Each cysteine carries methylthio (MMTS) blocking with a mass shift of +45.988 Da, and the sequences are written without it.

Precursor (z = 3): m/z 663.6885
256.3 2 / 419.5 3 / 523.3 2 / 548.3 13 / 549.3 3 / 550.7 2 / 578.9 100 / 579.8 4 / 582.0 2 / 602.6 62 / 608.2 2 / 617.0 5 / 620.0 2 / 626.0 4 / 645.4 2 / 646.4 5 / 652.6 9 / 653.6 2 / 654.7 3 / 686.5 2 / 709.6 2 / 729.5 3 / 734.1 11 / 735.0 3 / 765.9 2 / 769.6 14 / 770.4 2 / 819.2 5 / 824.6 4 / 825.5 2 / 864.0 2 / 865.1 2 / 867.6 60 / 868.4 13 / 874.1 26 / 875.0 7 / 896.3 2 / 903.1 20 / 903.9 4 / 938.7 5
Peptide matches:
#1 LAAPVAYAAPAYAAHGAYIK (strong, 90%)
Molecular formula: C95H141N23O24
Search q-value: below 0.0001
Source protein: Uncharacterized protein (BEMITA_LOCUS3597, A0A9P0EYA5)
Organism: Bemisia tabaci
Observed mass: 1988.044 Da
Order taken from the database: A9-K20
Peak identities: b6 523.3 | y17^3+ 578.9 | y18^3+ 602.6 | y12^2+ 617.0 | y13^2+ 652.6 | a8 729.5 | y14^2+ 734.1 | y15^2+ 769.6 | y16^2+ 819.2 | y17^2+ 867.6 | y18^2+ 903.1 | y19^2+ 938.7

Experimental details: In terms of species, the sample is from Bemisia tabaci. Sample conditions: material: whole adult insects; medium: cotton seedlings. enzyme=trypsin. The peptides were measured on LTQ Orbitrap Velos. The fragment scans are low resolution (about ±0.5 m/z).